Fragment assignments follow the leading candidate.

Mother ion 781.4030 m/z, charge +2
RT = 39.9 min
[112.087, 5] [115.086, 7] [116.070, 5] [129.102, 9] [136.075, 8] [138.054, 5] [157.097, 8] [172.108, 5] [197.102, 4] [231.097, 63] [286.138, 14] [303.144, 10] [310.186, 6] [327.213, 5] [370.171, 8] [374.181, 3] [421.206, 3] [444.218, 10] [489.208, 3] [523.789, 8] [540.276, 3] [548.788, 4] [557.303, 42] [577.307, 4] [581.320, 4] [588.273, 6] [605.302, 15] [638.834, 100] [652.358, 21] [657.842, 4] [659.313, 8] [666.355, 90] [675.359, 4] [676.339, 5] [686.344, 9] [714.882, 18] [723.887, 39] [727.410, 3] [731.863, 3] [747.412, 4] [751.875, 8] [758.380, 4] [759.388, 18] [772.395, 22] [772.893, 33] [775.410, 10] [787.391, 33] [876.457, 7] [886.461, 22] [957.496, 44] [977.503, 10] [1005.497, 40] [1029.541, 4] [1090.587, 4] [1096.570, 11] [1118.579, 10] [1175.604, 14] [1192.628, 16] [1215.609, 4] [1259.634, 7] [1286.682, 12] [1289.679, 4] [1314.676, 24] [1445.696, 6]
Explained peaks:
- 231.097: y2 +PD
- 444.218: y4 +GR
- 557.303: y5 +L
- 686.344: y6 +E
- 787.391: y7 +T
- 886.461: y8 +V
- 957.496: y9 +A
- 638.834: y11^2 +YR
- 731.863: y13^2 +GE
- 157.097: b2 +VG
- 286.138: b3 +E
- 605.302: b5 +YR
- 676.339: b6 +A
- 775.410: b7 +V
- 876.457: b8 +T
- 1005.497: b9 +E
- 1118.579: b10 +L
- 1175.604: b11 +G
- 666.355: b12^2 +R
- 714.882: b13^2 +P
- 370.171: y3-NH3
- 540.276: y5-NH3
- 1096.570: y10-NH3
- 548.788: y10-NH3^2
- 1259.634: y11-NH3
- 1445.696: y13-NH3
- 588.273: b5-NH3
- 659.313: b6-NH3
- 758.380: b7-NH3
- 1314.676: b12-NH3
- 657.842: b12-NH3^2
- 129.102: a2
- 577.307: a5
- 747.412: a7
- 977.503: a9
- 1090.587: a10
- 772.395: precursor-H2O^2
- 772.893: precursor-NH3^2
- 327.213: int. RAV
- 112.087: imm. R-NH3
- 136.075: imm. Y
Best match: VGEYRAVTELGRPD
Assignment confidence: very high
Next best: -
Mods: none
Monoisotopic mass: 1560.7896 Da
Matched intensity: 79%
Bond coverage: 12 of 13
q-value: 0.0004
From protein: HLA class II histocompatibility antigen, DR beta 5 chain (HLA-DRB5, Q30154)
Residues: 73-86
Species: Homo sapiens
Stretches of unproven order: Y4-R5

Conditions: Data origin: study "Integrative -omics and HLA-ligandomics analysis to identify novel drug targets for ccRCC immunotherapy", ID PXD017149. Sample origin: Homo sapiens. Digestion: none; peptides measured without protease treatment. For these measurements the instrument was LTQ Orbitrap and fragmentation was done by HCD.